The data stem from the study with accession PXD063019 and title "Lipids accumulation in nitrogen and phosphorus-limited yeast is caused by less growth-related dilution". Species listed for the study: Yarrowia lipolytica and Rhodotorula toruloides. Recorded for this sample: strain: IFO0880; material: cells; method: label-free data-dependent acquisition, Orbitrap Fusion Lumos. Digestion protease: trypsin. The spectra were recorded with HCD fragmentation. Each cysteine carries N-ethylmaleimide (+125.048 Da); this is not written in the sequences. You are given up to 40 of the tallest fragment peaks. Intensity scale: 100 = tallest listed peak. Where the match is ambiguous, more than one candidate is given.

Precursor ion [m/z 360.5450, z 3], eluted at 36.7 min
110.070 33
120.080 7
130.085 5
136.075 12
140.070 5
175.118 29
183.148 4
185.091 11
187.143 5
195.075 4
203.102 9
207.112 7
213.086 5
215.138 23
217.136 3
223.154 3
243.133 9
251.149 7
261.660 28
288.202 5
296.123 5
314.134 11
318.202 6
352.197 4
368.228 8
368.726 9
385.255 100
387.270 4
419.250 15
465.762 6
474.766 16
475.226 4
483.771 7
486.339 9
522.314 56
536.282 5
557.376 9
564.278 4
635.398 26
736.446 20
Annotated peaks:
175.12,y1
288.20,y2
385.26,y3
522.31,y4
261.66,y4++
635.40,y5
318.20,y5++
736.45,y6
368.73,y6++
419.25,y7++
483.77,y8++
243.13,b2
368.23,y3-NH3
474.77,y8-H2O++
215.14,a2
185.09,int(TT-H2O)
203.10,int(TT)
223.15,int(LH-CO)
251.15,int(LH)
352.20,int(TLH)
110.07,imm(H)
Proposed peptide: IETTLHPLR - 99%
Error: -0.3 ppm
Share of listed intensity explained: 79%
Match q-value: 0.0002
Observed mass: 1078.613 Da